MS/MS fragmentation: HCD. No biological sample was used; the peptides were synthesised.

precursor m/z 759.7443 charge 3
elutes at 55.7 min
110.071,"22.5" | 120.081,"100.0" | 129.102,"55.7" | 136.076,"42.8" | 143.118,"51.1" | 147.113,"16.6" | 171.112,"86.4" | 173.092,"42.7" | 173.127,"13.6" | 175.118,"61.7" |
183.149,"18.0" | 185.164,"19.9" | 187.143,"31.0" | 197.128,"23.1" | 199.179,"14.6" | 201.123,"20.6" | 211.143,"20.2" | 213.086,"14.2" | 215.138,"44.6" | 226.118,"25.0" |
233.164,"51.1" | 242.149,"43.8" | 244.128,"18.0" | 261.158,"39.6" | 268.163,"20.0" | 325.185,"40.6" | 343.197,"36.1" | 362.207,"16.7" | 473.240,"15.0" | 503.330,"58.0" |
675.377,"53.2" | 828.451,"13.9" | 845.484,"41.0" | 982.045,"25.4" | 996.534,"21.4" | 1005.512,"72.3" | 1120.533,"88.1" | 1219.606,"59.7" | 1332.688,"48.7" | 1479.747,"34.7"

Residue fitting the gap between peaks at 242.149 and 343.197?
The gap is 101.048, which matches threonine (T), residue mass 101.048.

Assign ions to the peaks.
175.118 y1
503.330 y4
675.377 y6
845.484 y8
1005.512 y9
1120.533 y10
1219.606 y11
1332.688 y12
1479.747 y13
171.112 b2
242.149 b3
343.197 b4
828.451 y8-NH3
325.185 b4-H2O
143.118 a2
173.092 int. AT
187.143 int. TL-CO
197.128 int. TL-H2O
215.138 int. TL
226.118 int. AAT-H2O
233.164 int. LF-CO
244.128 int. AAT
261.158 int. LF
362.207 int. TLF
120.081 imm. F

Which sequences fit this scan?
#1 VAATLQTLFLVDC[+57.0215]GIGDSKLR [99%]

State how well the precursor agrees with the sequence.
The theoretical m/z is 759.7472, which gives an error of -3.9 ppm.

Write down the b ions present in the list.
b2, b3 and b4.